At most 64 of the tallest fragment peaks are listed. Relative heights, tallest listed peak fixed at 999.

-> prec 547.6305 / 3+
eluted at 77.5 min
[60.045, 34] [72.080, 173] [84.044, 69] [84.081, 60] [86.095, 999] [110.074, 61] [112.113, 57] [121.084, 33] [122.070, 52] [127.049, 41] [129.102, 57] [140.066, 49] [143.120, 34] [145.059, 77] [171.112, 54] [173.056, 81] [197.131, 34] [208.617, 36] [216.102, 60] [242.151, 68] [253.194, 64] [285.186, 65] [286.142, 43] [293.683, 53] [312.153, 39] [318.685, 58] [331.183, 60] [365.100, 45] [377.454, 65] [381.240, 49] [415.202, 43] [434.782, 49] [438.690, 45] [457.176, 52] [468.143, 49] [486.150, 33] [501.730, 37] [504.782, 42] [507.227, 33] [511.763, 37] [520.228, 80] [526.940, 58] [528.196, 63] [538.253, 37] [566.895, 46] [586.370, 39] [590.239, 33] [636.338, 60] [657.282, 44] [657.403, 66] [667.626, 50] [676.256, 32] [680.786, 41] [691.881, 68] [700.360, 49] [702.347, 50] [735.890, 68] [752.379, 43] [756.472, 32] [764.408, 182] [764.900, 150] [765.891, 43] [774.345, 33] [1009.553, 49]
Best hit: IGAEYVHDVAAGLGLR, probability 90%
Mods: none | Formula: C73H117N21O22 | Calculated mass: 1639.8682 Da | Intensity explained: 46% | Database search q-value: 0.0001 | Observed mass: 1639.870 Da
Ions assigned: 86.10 (L/I immonium); 764.41 (y15²⁺); 72.08 (V immonium); 84.04 (E-H2O immonium); 735.89 (y14²⁺); 242.15 (b3); 657.40 (y7); 110.07 (H immonium); 171.11 (b2); 293.68 (y6²⁺); 700.36 (y13²⁺); 286.14 (int. DVA); 752.38 (b7-H2O); 504.78 (y10²⁺); 586.37 (y6); 143.12 (a2); 756.47 (y8)

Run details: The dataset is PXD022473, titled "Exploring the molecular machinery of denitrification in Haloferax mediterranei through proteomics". Sample from Haloferax mediterranei ATCC 33500. Experimental condition: strain: R-4 (ATCC 33500); material: membrane fraction (detergent micelles); genotype: wild type; treatment: anaerobic with 50 mM nitrate (denitrifying); time: 6 days anaerobic incubation; medium: 20% salt water with 0.5% yeast extract; extract: Triton X-100 solubilised membrane proteins; method: reversed-phase peptide LC, positive ESI QTOF, Auto MS/MS. Protein cleavage by trypsin. These are CID spectra.